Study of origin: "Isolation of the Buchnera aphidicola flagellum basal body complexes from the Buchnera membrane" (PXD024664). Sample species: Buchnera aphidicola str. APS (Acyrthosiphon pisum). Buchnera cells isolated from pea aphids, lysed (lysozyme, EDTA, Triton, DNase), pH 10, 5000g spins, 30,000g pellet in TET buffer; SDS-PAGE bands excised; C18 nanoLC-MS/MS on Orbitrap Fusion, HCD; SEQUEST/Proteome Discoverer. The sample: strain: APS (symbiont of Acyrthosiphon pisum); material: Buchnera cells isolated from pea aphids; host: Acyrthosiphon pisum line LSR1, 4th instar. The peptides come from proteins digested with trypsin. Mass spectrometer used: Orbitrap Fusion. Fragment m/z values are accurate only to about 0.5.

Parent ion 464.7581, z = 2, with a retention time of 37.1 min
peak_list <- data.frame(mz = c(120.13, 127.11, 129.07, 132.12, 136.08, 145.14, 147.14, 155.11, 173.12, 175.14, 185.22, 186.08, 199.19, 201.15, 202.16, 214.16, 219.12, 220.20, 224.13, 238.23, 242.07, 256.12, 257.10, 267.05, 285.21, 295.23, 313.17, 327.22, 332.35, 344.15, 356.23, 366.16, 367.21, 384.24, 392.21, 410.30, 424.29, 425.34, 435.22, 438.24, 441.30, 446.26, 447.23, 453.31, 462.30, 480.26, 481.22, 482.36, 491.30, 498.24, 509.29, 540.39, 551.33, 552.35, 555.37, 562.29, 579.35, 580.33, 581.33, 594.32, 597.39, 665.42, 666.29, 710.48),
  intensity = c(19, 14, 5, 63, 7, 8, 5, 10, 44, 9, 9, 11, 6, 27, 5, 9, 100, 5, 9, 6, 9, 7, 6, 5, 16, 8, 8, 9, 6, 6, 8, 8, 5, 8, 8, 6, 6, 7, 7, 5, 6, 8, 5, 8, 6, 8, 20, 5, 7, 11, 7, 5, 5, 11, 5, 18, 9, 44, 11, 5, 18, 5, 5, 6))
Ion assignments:
m/z 132.12: y1
m/z 219.12: y2
m/z 332.35: y3
m/z 155.11: b2
m/z 242.07: b3
m/z 313.17: b4
m/z 384.24: b5
m/z 498.24: b6
m/z 597.39: b7
m/z 710.48: b8
m/z 201.15: y2-18
m/z 224.13: b3-18
m/z 295.23: b4-18
m/z 366.16: b5-18
m/z 480.26: b6-18
m/z 481.22: b6-17
m/z 579.35: b7-18
m/z 580.33: b7-17
m/z 127.11: a2
m/z 214.16: a3
m/z 285.21: a4
m/z 356.23: a5
m/z 482.36: b6-17 isotope
m/z 581.33: b7-17 isotope
Best match: GPSAANVISL 0.99
Molecular formula: C40H69N11O14
Monoisotopic mass: 927.5025 Da
Residues the ladder does not order: G1-P2